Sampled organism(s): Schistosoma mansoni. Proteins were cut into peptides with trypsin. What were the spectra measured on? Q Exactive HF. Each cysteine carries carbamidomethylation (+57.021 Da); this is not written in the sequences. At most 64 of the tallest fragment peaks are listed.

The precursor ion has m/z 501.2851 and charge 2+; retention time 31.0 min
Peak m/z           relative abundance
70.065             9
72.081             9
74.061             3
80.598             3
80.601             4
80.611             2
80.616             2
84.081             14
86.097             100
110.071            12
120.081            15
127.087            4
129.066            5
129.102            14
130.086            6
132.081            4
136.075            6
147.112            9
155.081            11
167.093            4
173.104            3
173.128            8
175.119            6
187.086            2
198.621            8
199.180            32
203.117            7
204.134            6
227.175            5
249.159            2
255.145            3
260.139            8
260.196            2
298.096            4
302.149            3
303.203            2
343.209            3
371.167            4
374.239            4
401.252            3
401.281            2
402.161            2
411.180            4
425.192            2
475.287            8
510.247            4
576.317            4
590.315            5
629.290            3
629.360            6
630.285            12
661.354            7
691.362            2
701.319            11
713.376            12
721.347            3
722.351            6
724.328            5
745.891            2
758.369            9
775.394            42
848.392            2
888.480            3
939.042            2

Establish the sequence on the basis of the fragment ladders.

Precursor m/z 501.2851 at 2+ works out to 1000.556 Da neutral mass.

y ions in order from the C-terminus, measured from water plus a proton (19.018):
y1 147.112: +128.094 = K
y2 260.196: +113.084 = L/I
y3 374.239: +114.043 = N
y4 475.287: +101.048 = T
y5 590.315: +115.028 = D
y6 661.354: +71.039 = A
y7 775.394: +114.040 = N
y8 888.480: +113.086 = L/I
What is left from the last y ion to MH+: 113.08 = L/I

The peptide assignment is IINADTNLK, for which the calculated mass is 1000.555 Da. The mass differences alone cannot distinguish L from I.

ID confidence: 0.99
Ion assignments:
y1	147.112
y2	260.196
y3	374.239
y4	475.287
y5	590.315
y6	661.354
y7	775.394
y8	888.480
b2	227.175
y1-H2O	129.102
y1-NH3	130.086
y7-NH3	758.369
a2	199.180
internal NADT	402.161
Imm-T	74.061
Imm-K-NH3	84.081
Imm-L/I	86.097
Another precursor seems to contribute: TWHCIVGK (2+, m/z 500.75): y2 204.134, y3 303.203, b3 425.192, y5 576.317, y6 713.376